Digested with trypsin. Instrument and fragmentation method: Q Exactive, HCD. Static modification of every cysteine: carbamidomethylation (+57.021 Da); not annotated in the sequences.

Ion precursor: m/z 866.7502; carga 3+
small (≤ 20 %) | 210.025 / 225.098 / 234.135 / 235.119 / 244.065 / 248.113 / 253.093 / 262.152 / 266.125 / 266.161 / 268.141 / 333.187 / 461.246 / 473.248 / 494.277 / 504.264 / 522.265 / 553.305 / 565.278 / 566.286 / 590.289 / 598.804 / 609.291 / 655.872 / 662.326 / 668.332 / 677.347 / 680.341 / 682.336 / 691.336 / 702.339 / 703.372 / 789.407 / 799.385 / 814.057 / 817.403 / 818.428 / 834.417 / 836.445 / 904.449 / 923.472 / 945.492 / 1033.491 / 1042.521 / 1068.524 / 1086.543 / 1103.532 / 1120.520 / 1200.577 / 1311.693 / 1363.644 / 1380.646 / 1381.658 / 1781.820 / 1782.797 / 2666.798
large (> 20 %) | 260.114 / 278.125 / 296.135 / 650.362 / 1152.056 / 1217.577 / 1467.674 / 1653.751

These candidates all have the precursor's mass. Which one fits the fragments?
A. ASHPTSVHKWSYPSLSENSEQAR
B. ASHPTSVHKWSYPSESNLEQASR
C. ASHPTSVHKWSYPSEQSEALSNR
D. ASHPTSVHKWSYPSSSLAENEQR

Pick B, ASHPTSVHKWSYPSESNLEQASR. Matched b and y ions by option: 19 for A, 24 for B, 19 for C and 18 for D.

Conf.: 99%
Annotated peaks: y2 262.152 | y3 333.187 | y4 461.246 | y5 590.289 | y6 703.372 | y8 904.449 | y9 1033.491 | y10 1120.520 | y11 1217.577 | y11^2 609.291 | y12 1380.646 | y13 1467.674 | y14 1653.751 | y19^2 1103.532 | y20^2 1152.056 | y21^3 814.057 | b3 296.135 | b7 680.341 | b8 817.403 | b9 945.492 | b9^2 473.248 | b10^2 566.286 | b12 1381.658 | b12^2 691.336 | b16 1781.820 | b3-H2O 278.125 | b7-H2O 662.326 | b8-H2O 799.385 | b11-H2O 1200.577 | b12-H2O 1363.644 | b12-H2O^2 682.336 | a3 268.141 | int. SH 225.098 | int. HP 235.119 | int. HK 266.161 | int. PTSVH 522.265 | int. KWSY 565.278 | int. PTSVHK 650.362